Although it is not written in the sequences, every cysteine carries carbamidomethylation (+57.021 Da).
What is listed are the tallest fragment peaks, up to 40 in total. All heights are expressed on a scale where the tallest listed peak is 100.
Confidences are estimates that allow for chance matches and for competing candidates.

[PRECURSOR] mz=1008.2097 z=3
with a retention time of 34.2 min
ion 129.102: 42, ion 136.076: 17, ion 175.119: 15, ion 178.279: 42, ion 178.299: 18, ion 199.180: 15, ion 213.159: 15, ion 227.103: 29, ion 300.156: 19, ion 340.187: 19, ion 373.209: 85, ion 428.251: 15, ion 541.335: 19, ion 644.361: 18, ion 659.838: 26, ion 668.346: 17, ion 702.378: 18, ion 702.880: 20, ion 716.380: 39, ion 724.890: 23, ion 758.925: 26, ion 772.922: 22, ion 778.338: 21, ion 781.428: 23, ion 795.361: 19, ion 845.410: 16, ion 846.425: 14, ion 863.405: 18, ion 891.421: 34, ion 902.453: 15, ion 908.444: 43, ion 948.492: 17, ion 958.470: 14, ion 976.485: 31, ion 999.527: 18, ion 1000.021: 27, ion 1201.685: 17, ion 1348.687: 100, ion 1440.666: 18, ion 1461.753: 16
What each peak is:
mz,ion
373.209,y3 +PEK
644.361,y6 +TGI
1348.687,y12
795.361,b7
908.444,b8 +L
668.346,b12²⁺
724.890,b13²⁺ +L
781.428,b14²⁺ +L
129.102,y1-H2O
778.338,b7-NH3
891.421,b8-NH3
659.838,b12-NH3²⁺
716.380,b13-NH3²⁺
772.922,b14-NH3²⁺
227.103,internal-PE
300.156,internal-GEI
340.187,internal-LPE
428.251,internal-LKGE
Assignment: QNNHGMLLKGEILLLPELSFMTGIPEK, probability 0.90
Modifications: none | Explained intensity: 58% | Backbone bonds with an ion: 8 of 26 | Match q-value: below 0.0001 | Taxon: Mus musculus | Residues the ladder does not order: Q1-L7, K9-I12, P16-M21, T22-I24, P25-K27

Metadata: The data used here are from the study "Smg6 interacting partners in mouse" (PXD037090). The origin of the sample is Mus musculus. Adult mouse testis lysate in nondenaturing buffer; IP with anti-SMG6, anti-SMG7 or rabbit IgG on Dynabeads Protein G; washed; nanoLC (C18, 30 min gradient) Orbitrap MS with HCD data-dependent acquisition. Experimental condition: material: chromatoid body from testis; genotype: Smg6 germ-cell conditional knockout (Ngn3-Cre); extract: DDX4 immunoprecipitation (chromatoid body isolation). Cleaved with trypsin. Instrument: LTQ Orbitrap Elite, HCD.